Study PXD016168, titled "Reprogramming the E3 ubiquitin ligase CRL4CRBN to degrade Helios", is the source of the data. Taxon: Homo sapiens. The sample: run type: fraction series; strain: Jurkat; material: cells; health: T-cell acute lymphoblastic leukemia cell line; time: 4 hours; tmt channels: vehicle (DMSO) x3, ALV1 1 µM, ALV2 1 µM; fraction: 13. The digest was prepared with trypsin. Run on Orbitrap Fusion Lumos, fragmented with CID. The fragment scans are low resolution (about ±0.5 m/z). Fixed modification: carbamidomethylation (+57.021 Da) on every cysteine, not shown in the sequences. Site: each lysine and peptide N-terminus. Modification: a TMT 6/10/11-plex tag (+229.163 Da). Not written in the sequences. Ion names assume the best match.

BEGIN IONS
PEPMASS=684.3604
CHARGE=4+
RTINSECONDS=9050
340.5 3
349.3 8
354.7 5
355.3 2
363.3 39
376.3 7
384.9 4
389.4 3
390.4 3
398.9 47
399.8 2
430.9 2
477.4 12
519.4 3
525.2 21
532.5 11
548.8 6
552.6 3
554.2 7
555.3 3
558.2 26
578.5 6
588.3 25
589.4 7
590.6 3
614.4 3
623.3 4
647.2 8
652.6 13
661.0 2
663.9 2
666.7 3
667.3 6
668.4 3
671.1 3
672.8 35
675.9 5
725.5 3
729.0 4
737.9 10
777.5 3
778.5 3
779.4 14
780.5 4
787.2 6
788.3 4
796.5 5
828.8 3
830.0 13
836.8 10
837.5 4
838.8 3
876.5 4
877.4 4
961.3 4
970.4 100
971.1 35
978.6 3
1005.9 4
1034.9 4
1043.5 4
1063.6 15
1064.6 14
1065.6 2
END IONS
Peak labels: y4 (554.2) | y5 +L (667.3) | y9 (1063.6) | y9++ (532.5) | y17++ (970.4) | b3 +MLN (588.3) | b4 +H (725.5) | b4++ (363.3) | b5 +A (796.5) | b5++ (398.9) | b12+++ (525.2) | b13++ +V (836.8) | b13+++ (558.2) | b16+++ +PAD (652.6) | b5-NH3 (779.4) | y4 M+1 (555.3) | b3 M+1 (589.4) | y5 M+1 (668.4)
Sequence: MLNHAPSVQIHDVPADLLTYDR (99%)
Explained intensity: 56%
Cleavages seen: 8 of 21
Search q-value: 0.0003
From protein: Histone deacetylase 3 (HDAC3, O15379)
Observed mass: 2733.412 Da
Order taken from the database: M1-N3, P6-D12, P14-D16, T19-R22